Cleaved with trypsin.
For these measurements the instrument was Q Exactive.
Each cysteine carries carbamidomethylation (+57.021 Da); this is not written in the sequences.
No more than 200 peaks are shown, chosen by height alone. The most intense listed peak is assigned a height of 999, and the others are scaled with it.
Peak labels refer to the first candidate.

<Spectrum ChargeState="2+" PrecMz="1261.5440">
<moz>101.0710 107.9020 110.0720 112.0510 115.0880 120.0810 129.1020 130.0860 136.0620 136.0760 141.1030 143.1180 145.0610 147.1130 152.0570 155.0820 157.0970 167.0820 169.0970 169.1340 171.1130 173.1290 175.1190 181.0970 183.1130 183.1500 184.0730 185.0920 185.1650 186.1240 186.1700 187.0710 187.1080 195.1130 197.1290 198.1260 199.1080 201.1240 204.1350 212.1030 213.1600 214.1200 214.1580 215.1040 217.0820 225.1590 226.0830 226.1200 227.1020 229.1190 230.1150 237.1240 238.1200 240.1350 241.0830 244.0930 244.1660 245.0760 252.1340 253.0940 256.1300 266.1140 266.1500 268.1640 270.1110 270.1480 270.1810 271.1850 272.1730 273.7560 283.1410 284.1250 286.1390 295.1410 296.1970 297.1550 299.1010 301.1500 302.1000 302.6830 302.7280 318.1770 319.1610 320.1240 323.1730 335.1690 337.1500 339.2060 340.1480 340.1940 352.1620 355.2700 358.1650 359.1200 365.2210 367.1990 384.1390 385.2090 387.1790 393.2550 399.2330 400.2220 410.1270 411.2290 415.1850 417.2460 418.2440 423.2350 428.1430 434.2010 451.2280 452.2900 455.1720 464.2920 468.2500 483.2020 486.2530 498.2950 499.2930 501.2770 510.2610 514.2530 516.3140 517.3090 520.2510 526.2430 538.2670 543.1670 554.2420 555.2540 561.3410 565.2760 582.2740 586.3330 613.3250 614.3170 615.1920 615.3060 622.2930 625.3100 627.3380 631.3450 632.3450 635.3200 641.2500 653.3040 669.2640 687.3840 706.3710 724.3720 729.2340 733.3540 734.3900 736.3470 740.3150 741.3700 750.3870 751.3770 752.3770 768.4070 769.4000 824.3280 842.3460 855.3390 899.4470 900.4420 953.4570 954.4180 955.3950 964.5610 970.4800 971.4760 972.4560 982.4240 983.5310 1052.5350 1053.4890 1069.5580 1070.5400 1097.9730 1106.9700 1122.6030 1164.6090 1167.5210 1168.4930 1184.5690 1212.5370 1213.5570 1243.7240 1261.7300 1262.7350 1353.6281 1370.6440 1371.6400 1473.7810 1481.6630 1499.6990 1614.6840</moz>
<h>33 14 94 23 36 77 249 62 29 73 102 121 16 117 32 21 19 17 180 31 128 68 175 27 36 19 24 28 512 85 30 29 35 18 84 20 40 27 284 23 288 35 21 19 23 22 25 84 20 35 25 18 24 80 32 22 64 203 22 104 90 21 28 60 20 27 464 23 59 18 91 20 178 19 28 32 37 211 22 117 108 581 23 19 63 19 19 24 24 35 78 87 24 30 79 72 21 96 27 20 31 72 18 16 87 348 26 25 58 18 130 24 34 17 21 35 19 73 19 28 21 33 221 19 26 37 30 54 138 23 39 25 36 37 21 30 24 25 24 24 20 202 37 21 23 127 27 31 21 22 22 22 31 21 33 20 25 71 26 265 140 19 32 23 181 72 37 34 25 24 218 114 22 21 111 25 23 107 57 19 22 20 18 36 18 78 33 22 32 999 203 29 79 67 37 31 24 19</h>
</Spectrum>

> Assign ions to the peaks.
y3 318.1770, a2 185.1650, b3 270.1810, y4 417.2460, b2 213.1600, y2 204.1350, y7 768.4070, y1-H2O 129.1020, y5 516.3140, y9 970.4800, y3-NH3 301.1500, int DE 245.0760, y6 631.3450, y8 899.4470, int GLD 286.1390, int HDVV 451.2280, int GL 171.1130, int GL-CO 143.1180, y1 147.1130, y9 13C 971.4760, y10 1069.5580, int HD 253.0940, int VGLD 385.2090, H immonium 110.0720, int GLDE 415.1850, y2-H2O 186.1240, y13 1370.6440, int HDV 352.1620, y11 1184.5690, b5 498.2950, y4-NH3 400.2220, y7-NH3 751.3770, y13 13C 1371.6400, y1-NH3 130.0860, y6 13C 632.3450, y9-NH3 953.4570, int LD 229.1190, int MHDV 483.2020, y2-NH3 187.1080, int VN 214.1200, int AMHD 455.1720, prec-H3PO4^2 1212.5370, y14-H2O 1481.6630, y4-H2O 399.2330, a2 13C 186.1700, int DEN 359.1200, y6-NH3 614.3170, int EG 187.0710, y13-NH3 1353.6281, int LD-CO 201.1240, y7-NH3 13C 752.3770, int EN-H2O 226.0830, y10-NH3 1052.5350, y7-H2O 750.3870, y14 1499.6990, b3 13C 271.1850, int DE-CO 217.0820, int EN 244.0930, int DEG 302.1000, y6-H2O 613.3250, b6 627.3380, b7 741.3700, int VG 157.0970, y15 1614.6840, int DV 215.1040

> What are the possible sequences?
LVGLDENS[+79.9663]DEGEDVAMHDVVNGK, 98%

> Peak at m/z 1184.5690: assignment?
Peak m/z 1184.5690 -> y11: the last 11 residues (DVAMHDVVNGK), charge 1+.

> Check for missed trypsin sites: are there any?
No missed sites.

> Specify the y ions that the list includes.
y1, y2, y3, y4, y5, y6, y7, y8, y9, y10, y11, y13, y14 and y15.